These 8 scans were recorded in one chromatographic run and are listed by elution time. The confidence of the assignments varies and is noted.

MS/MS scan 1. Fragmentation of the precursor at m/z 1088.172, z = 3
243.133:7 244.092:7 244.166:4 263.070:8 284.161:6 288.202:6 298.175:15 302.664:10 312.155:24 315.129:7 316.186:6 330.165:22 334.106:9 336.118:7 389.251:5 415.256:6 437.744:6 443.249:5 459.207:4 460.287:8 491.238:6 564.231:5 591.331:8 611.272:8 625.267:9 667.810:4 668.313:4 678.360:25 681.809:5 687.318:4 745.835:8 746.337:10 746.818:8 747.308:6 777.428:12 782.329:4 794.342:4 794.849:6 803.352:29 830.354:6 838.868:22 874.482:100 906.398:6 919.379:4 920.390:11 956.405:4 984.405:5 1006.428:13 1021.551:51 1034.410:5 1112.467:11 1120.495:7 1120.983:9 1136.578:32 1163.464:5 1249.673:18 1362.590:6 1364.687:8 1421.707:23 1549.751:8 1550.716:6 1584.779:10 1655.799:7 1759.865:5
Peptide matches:
1) LSELEDC[Carbamidomethyl]HQHLQDAYGDLDFPVSMATLR with an M+2 precursor	99%
Calculated mass: 3259.4914 Da
Matched intensity: 78%
Taxon: Echinococcus multilocularis
Observed mass: 3261.494 Da (M+2 peak)
Ion assignments:
243.133 7 internal EL
244.092 7 internal QD
244.166 4 ?
263.070 8 ?
284.161 6 internal PVS
288.202 6 y2
298.175 15 ?
302.664 10 ?
312.155 24 b3-H2O
315.129 7 internal QDA
316.186 6 ?
330.165 22 b3
334.106 9 ?
336.118 7 internal YGD
389.251 5 y3
415.256 6 a4
437.744 6 y8 2+
443.249 5 b4
459.207 4 internal SELE
460.287 8 y4
491.238 6 ?
564.231 5 ?
591.331 8 y5
611.272 8 ?
625.267 9 b10 2+
667.810 4 ?
668.313 4 ?
678.360 25 y6
681.809 5 b11 2+
687.318 4 b6
745.835 8 b12 2+
746.337 10 b12 2+ isotope
746.818 8 ?
747.308 6 ?
777.428 12 y7
782.329 4 ?
794.342 4 b13-H2O 2+
794.849 6 b13-NH3 2+
803.352 29 b13 2+
830.354 6 b14-NH3 2+
838.868 22 b14 2+
874.482 100 y8
906.398 6 ?
919.379 4 ?
920.390 11 b15 2+
956.405 4 ?
984.405 5 b8
1006.428 13 b17 2+
1021.551 51 y9
1034.410 5 ?
1112.467 11 b9
1120.495 7 b19 2+
1120.983 9 ?
1136.578 32 y10
1163.464 5 ?
1249.673 18 y11
1362.590 6 ?
1364.687 8 y12
1421.707 23 y13
1549.751 8 ?
1550.716 6 ?
1584.779 10 y14
1655.799 7 y15
1759.865 5 ?

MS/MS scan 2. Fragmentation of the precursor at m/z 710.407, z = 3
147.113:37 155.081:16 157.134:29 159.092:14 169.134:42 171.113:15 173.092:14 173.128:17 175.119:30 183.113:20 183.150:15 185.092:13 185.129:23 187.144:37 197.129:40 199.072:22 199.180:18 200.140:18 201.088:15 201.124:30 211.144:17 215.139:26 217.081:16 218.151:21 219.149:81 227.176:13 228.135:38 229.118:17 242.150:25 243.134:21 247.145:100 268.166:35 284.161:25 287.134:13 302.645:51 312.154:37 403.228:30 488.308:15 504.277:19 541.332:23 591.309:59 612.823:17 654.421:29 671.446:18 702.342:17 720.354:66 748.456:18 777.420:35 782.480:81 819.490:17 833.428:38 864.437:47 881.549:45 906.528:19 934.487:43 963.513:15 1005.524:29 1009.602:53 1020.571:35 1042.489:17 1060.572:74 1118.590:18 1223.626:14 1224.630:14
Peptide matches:
1) KGLLELQVQLATLESTGQAK with an M+2 precursor	99%
Calculated mass: 2126.1947 Da
Matched intensity: 35%
Taxon: Echinococcus multilocularis
Observed mass: 2128.199 Da (M+2 peak)
Ion assignments:
147.113 37 y1
155.081 16 ?
157.134 29 ?
159.092 14 ?
169.134 42 ?
171.113 15 ?
173.092 14 ?
173.128 17 ?
175.119 30 ?
183.113 20 ?
183.150 15 ?
185.092 13 ?
185.129 23 ?
187.144 37 ?
197.129 40 ?
199.072 22 ?
199.180 18 ?
200.140 18 y2-H2O
201.088 15 ?
201.124 30 y2-NH3
211.144 17 ?
215.139 26 ?
217.081 16 ?
218.151 21 y2
219.149 81 ?
227.176 13 ?
228.135 38 ?
229.118 17 ?
242.150 25 ?
243.134 21 ?
247.145 100 ?
268.166 35 ?
284.161 25 ?
287.134 13 internal TGQ
302.645 51 ?
312.154 37 ?
403.228 30 y4
488.308 15 ?
504.277 19 y5
541.332 23 b5
591.309 59 y6
612.823 17 ?
654.421 29 b6
671.446 18 ?
702.342 17 y7-H2O
720.354 66 y7
748.456 18 ?
777.420 35 ?
782.480 81 b7
819.490 17 ?
833.428 38 y8
864.437 47 ?
881.549 45 b8
906.528 19 ?
934.487 43 y9
963.513 15 ?
1005.524 29 y10
1009.602 53 b9
1020.571 35 ?
1042.489 17 ?
1060.572 74 ?
1118.590 18 y11
1223.626 14 ?
1224.630 14 ?

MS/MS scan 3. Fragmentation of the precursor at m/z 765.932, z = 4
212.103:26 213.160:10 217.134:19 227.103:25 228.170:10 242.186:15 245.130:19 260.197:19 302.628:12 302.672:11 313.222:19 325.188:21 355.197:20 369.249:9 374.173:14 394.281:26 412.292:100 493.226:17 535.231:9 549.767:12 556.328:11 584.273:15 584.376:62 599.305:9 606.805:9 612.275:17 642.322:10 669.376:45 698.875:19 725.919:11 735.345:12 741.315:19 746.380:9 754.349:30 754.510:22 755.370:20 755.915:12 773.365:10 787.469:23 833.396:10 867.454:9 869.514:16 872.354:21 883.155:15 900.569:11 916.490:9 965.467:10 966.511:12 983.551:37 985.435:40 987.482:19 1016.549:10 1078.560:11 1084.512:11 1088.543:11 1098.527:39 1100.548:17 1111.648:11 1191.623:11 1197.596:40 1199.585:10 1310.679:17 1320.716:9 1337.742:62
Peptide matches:
1) ALKVPFETHEMLIVLPEKNDGLPNLLK with an M+2 precursor	90%
Calculated mass: 3057.6937 Da
Matched intensity: 44%
Observed mass: 3059.699 Da (M+2 peak)
Ion assignments:
212.103 26 ?
213.160 10 ?
217.134 19 ?
227.103 25 ?
228.170 10 ?
242.186 15 y2-H2O
245.130 19 ?
260.197 19 y2
302.628 12 ?
302.672 11 ?
313.222 19 b3
325.188 21 internal LPN
355.197 20 internal PEK
369.249 9 ?
374.173 14 internal PFE
394.281 26 b4-H2O
412.292 100 b4
493.226 17 ?
535.231 9 ?
549.767 12 ?
556.328 11 y10 2+
584.273 15 ?
584.376 62 y5
599.305 9 ?
606.805 9 ?
612.275 17 internal PFETH
642.322 10 b11 2+
669.376 45 y12 2+
698.875 19 b12 2+
725.919 11 y13 2+
735.345 12 ?
741.315 19 ?
746.380 9 ?
754.349 30 ?
754.510 22 ?
755.370 20 ?
755.915 12 ?
773.365 10 ?
787.469 23 ?
833.396 10 ?
867.454 9 ?
869.514 16 y8
872.354 21 ?
883.155 15 ?
900.569 11 ?
916.490 9 ?
965.467 10 ?
966.511 12 ?
983.551 37 y9
985.435 40 ?
987.482 19 ?
1016.549 10 ?
1078.560 11 ?
1084.512 11 ?
1088.543 11 ?
1098.527 39 ?
1100.548 17 ?
1111.648 11 y10
1191.623 11 ?
1197.596 40 ?
1199.585 10 ?
1310.679 17 ?
1320.716 9 y12-NH3
1337.742 62 y12

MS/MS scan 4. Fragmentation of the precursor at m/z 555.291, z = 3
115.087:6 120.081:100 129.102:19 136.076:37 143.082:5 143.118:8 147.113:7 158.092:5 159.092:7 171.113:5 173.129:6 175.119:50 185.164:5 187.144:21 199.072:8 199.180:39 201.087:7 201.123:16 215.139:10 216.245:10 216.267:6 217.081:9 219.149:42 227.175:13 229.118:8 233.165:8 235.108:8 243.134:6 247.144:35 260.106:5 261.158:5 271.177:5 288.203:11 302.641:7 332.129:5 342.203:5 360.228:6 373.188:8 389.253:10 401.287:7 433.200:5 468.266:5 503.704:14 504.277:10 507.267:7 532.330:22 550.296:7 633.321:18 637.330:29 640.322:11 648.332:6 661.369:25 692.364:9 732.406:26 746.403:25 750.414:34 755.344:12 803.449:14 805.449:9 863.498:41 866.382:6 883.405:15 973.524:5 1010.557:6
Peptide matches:
1) QMIISASEAAEMIIR with an M+1 precursor	99%
Calculated mass: 1661.8481 Da
Matched intensity: 23%
Taxon: Echinococcus multilocularis
Observed mass: 1662.851 Da (M+1 peak)
Ion assignments:
115.087 6 ?
120.081 100 ?
129.102 19 ?
136.076 37 ?
143.082 5 ?
143.118 8 ?
147.113 7 ?
158.092 5 y1-NH3
159.092 7 ?
171.113 5 ?
173.129 6 ?
175.119 50 y1
185.164 5 ?
187.144 21 ?
199.072 8 ?
199.180 39 ?
201.087 7 ?
201.123 16 ?
215.139 10 ?
216.245 10 ?
216.267 6 ?
217.081 9 ?
219.149 42 ?
227.175 13 ?
229.118 8 ?
233.165 8 ?
235.108 8 ?
243.134 6 ?
247.144 35 ?
260.106 5 b2
261.158 5 ?
271.177 5 y2-NH3
288.203 11 y2
302.641 7 ?
332.129 5 internal AEM
342.203 5 ?
360.228 6 ?
373.188 8 b3
389.253 10 ?
401.287 7 y3
433.200 5 ?
468.266 5 b4-H2O
503.704 14 ?
504.277 10 ?
507.267 7 ?
532.330 22 y4
550.296 7 ?
633.321 18 ?
637.330 29 y12-NH3 2+
640.322 11 ?
648.332 6 ?
661.369 25 y5
692.364 9 ?
732.406 26 y6
746.403 25 ?
750.414 34 ?
755.344 12 ?
803.449 14 y7
805.449 9 ?
863.498 41 ?
866.382 6 ?
883.405 15 ?
973.524 5 ?
1010.557 6 ?

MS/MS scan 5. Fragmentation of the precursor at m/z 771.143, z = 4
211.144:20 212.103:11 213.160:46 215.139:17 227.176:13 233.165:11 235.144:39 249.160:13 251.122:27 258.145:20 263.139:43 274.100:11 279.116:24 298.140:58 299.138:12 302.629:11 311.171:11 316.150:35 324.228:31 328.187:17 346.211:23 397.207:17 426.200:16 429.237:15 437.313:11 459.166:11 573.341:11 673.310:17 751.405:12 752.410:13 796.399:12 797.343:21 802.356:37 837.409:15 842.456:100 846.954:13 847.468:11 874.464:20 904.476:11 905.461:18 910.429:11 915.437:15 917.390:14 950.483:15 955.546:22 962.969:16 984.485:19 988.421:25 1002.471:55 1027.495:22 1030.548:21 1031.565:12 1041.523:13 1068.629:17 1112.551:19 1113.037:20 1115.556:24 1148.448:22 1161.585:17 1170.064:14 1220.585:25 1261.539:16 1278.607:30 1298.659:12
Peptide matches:
1) LVDSLLTDGLEDAFHGVHMGVTAENIAQK with an M+1 precursor	99%
Calculated mass: 3079.5284 Da
Matched intensity: 32%
Taxon: Echinococcus multilocularis
Observed mass: 3080.543 Da (M+1 peak)
Ion assignments:
211.144 20 ?
212.103 11 ?
213.160 46 b2
215.139 17 ?
227.176 13 ?
233.165 11 ?
235.144 39 ?
249.160 13 ?
251.122 27 ?
258.145 20 y2-NH3
263.139 43 ?
274.100 11 ?
279.116 24 ?
298.140 58 internal DSL-H2O
299.138 12 ?
302.629 11 ?
311.171 11 ?
316.150 35 internal DSL
324.228 31 ?
328.187 17 b3
346.211 23 y3
397.207 17 b4-H2O
426.200 16 ?
429.237 15 internal DSLL
437.313 11 ?
459.166 11 ?
573.341 11 y5
673.310 17 ?
751.405 12 ?
752.410 13 ?
796.399 12 y15 2+
797.343 21 ?
802.356 37 ?
837.409 15 ?
842.456 100 ?
846.954 13 ?
847.468 11 ?
874.464 20 y8
904.476 11 ?
905.461 18 y17 2+
910.429 11 ?
915.437 15 ?
917.390 14 ?
950.483 15 ?
955.546 22 ?
962.969 16 y18 2+
984.485 19 ?
988.421 25 ?
1002.471 55 ?
1027.495 22 y19 2+
1030.548 21 y10
1031.565 12 ?
1041.523 13 ?
1068.629 17 ?
1112.551 19 y21 2+
1113.037 20 ?
1115.556 24 ?
1148.448 22 ?
1161.585 17 y11
1170.064 14 y22 2+
1220.585 25 y23 2+
1261.539 16 ?
1278.607 30 ?
1298.659 12 y12

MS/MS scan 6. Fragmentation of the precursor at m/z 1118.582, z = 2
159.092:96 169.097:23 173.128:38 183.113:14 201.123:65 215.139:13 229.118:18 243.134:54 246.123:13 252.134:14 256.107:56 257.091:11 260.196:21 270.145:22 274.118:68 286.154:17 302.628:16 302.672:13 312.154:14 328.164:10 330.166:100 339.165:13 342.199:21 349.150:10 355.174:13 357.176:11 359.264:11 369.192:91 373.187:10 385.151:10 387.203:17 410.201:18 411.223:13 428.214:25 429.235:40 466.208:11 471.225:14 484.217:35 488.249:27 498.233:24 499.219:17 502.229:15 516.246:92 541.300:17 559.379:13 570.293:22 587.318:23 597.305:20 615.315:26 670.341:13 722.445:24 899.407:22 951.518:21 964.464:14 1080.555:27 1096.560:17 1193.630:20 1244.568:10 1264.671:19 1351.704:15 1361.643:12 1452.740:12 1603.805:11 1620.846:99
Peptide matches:
1) WSIEVPATSAIENDYSLVLK with an M+1 precursor	99%
Calculated mass: 2234.1471 Da
Matched intensity: 80%
Taxon: Echinococcus multilocularis
Observed mass: 2235.149 Da (M+1 peak)
Ion assignments:
159.092 96 imm W
169.097 23 internal PA
173.128 38 internal SI-CO
183.113 14 internal SI-H2O
201.123 65 internal SI
215.139 13 internal IE-CO
229.118 18 internal EV
243.134 54 internal IE
246.123 13 a2
252.134 14 internal PAT-H2O
256.107 56 b2-H2O
257.091 11 ?
260.196 21 y2
270.145 22 internal PAT
274.118 68 b2
286.154 17 ?
302.628 16 ?
302.672 13 ?
312.154 14 internal SIE-H2O
328.164 10 ?
330.166 100 internal SIE
339.165 13 internal IEN-H2O
342.199 21 internal IEV
349.150 10 ?
355.174 13 ?
357.176 11 internal IEN
359.264 11 y3
369.192 91 b3-H2O
373.187 10 ?
385.151 10 ?
387.203 17 b3
410.201 18 ?
411.223 13 ?
428.214 25 internal AIEN
429.235 40 internal SIEV
466.208 11 ?
471.225 14 ?
484.217 35 ?
488.249 27 a4
498.233 24 b4-H2O
499.219 17 ?
502.229 15 ?
516.246 92 b4
541.300 17 internal PATSAI
559.379 13 y5
570.293 22 ?
587.318 23 a5
597.305 20 b5-H2O
615.315 26 b5
670.341 13 ?
722.445 24 y6
899.407 22 ?
951.518 21 y8
964.464 14 ?
1080.555 27 y9
1096.560 17 ?
1193.630 20 y10
1244.568 10 ?
1264.671 19 y11
1351.704 15 y12
1361.643 12 ?
1452.740 12 y13
1603.805 11 y15-NH3
1620.846 99 y15

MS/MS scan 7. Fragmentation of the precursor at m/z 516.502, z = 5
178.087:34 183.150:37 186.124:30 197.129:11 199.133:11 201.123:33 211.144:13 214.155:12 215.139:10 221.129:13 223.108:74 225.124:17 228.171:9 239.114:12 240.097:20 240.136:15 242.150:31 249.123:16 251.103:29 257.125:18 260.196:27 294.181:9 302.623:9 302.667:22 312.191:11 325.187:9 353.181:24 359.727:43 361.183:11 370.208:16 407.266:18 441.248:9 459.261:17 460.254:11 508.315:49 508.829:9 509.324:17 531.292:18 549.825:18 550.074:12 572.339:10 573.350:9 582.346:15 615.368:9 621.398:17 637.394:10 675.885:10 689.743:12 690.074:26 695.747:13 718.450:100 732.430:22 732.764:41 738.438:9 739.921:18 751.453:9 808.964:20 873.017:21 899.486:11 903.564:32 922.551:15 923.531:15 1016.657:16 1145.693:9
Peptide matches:
1) YSLQQIVKDVEKELGKPITFLK with an M+2 precursor	98%
Calculated mass: 2575.4625 Da
Matched intensity: 66%
Taxon: Echinococcus multilocularis
Observed mass: 2577.474 Da (M+2 peak)
Ion assignments:
178.087 34 ?
183.150 37 internal PI-CO
186.124 30 internal GK
197.129 11 internal IT-H2O
199.133 11 ?
201.123 33 internal SL
211.144 13 internal PI
214.155 12 internal LQ-CO
215.139 10 internal IT
221.129 13 internal TF-CO
223.108 74 a2
225.124 17 ?
228.171 9 internal VK
239.114 12 ?
240.097 20 ?
240.136 15 ?
242.150 31 internal LQ
249.123 16 internal TF
251.103 29 b2
257.125 18 internal QQ
260.196 27 y2
294.181 9 internal PIT-H2O
302.623 9 ?
302.667 22 ?
312.191 11 internal PIT
325.187 9 ?
353.181 24 ?
359.727 43 y6 2+
361.183 11 ?
370.208 16 internal LQQ
407.266 18 y3
441.248 9 ?
459.261 17 internal PITF
460.254 11 ?
508.315 49 y4
508.829 9 y9 2+
509.324 17 ?
531.292 18 ?
549.825 18 ?
550.074 12 ?
572.339 10 ?
573.350 9 y10 2+
582.346 15 y15 3+
615.368 9 y16 3+
621.398 17 y5
637.394 10 y11 2+
675.885 10 ?
689.743 12 ?
690.074 26 ?
695.747 13 y18 3+
718.450 100 y6
732.430 22 ?
732.764 41 ?
738.438 9 y19 3+
739.921 18 ?
751.453 9 y13 2+
808.964 20 y14 2+
873.017 21 y15 2+
899.486 11 ?
903.564 32 y8
922.551 15 y16 2+
923.531 15 ?
1016.657 16 y9
1145.693 9 y10

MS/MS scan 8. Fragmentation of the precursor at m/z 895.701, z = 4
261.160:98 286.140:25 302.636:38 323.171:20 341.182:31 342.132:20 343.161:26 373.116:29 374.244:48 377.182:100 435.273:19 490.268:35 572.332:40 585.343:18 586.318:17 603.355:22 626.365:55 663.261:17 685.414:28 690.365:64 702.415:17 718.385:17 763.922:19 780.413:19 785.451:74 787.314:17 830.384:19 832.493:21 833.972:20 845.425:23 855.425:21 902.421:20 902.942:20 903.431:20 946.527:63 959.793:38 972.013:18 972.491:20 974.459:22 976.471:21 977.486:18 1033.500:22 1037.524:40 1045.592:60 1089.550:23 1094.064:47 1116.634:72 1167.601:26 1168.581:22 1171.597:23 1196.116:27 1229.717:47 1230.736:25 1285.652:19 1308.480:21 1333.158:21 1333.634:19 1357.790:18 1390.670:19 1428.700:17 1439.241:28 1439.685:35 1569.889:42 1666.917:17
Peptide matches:
1) TQFLLVPDC[Carbamidomethyl]NGFLMEEDPDKLAVNFLHFLR with an M+1 precursor	80%
2) TQFLLVPDC[Carbamidomethyl]N[Deamidated]GFLMEEDPDKLAVNFLHFLR	15%
Deamidation and a 13C precursor both add about 1 Da.
Taxon: Echinococcus multilocularis
Observed mass: 3578.775 Da (M+1 peak)
Ion assignments for the leading candidate:
261.160 98 internal FL
286.140 25 ?
302.636 38 ?
323.171 20 ?
341.182 31 internal PDK
342.132 20 internal EDP
343.161 26 ?
373.116 29 internal PDC[Carbamidomethyl]
374.244 48 internal FLL
377.182 100 b3
435.273 19 y3
490.268 35 b4
572.332 40 y4
585.343 18 b5-H2O
586.318 17 b5-NH3
603.355 22 b5
626.365 55 ?
663.261 17 ?
685.414 28 y5
690.365 64 ?
702.415 17 b6
718.385 17 ?
763.922 19 ?
780.413 19 ?
785.451 74 y13 2+
787.314 17 ?
830.384 19 ?
832.493 21 y6
833.972 20 y14-H2O 2+
845.425 23 ?
855.425 21 ?
902.421 20 ?
902.942 20 ?
903.431 20 ?
946.527 63 y7
959.793 38 y24 3+
972.013 18 y16 2+
972.491 20 ?
974.459 22 ?
976.471 21 ?
977.486 18 ?
1033.500 22 ?
1037.524 40 y17 2+
1045.592 60 y8
1089.550 23 ?
1094.064 47 y18 2+
1116.634 72 y9
1167.601 26 y19 2+
1168.581 22 ?
1171.597 23 ?
1196.116 27 y20 2+
1229.717 47 y10
1230.736 25 ?
1285.652 19 ?
1308.480 21 ?
1333.158 21 y22 2+
1333.634 19 ?
1357.790 18 y11
1390.670 19 y23 2+
1428.700 17 ?
1439.241 28 ?
1439.685 35 ?
1569.889 42 y13
1666.917 17 y14-H2O

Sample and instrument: Taxon: Echinococcus multilocularis. Conditions of this sample: material: metacestode vesicle tissue; method: nanoLC C18, Q Exactive, data-dependent label-free. The proteins underwent trypsin digestion. The peptide ions were fragmented by HCD.